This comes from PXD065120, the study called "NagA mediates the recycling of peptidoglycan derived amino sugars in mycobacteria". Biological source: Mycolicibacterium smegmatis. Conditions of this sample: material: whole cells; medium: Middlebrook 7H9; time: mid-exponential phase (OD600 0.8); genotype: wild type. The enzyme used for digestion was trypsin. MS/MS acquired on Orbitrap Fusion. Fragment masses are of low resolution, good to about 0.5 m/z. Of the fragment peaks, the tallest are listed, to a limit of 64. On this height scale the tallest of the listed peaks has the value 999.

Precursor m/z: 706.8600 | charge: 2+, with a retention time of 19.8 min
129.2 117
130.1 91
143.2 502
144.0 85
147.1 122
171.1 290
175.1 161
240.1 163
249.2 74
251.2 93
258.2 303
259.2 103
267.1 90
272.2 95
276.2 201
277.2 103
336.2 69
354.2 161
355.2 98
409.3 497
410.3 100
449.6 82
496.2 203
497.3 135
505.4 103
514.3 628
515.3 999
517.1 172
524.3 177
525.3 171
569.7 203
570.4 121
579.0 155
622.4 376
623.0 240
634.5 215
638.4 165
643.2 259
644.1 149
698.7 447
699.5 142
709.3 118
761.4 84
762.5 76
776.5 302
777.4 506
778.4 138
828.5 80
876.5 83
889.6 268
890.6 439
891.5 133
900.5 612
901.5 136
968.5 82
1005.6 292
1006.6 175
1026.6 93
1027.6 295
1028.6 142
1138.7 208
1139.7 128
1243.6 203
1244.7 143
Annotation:
mz,ion
129.2,y1-H2O
143.2,a2
147.1,y1
171.1,b2
240.1,b3-H2O
258.2,b3
276.2,y2
496.2,a5
514.3,y9++
524.3,b5
776.5,y7
889.6,y8
1005.6,b10-NH3
1006.6,b10-NH3 isotope
1026.6,y9
Leading candidate: AVSEHLATRGDEK (confidence 99%)
Elemental formula: C58H97N19O22
Theoretical neutral mass: 1411.7056 Da
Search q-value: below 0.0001
Protein: 3-isopropylmalate dehydrogenase (leuB, I7G821)
Neutral mass: 1411.705 Da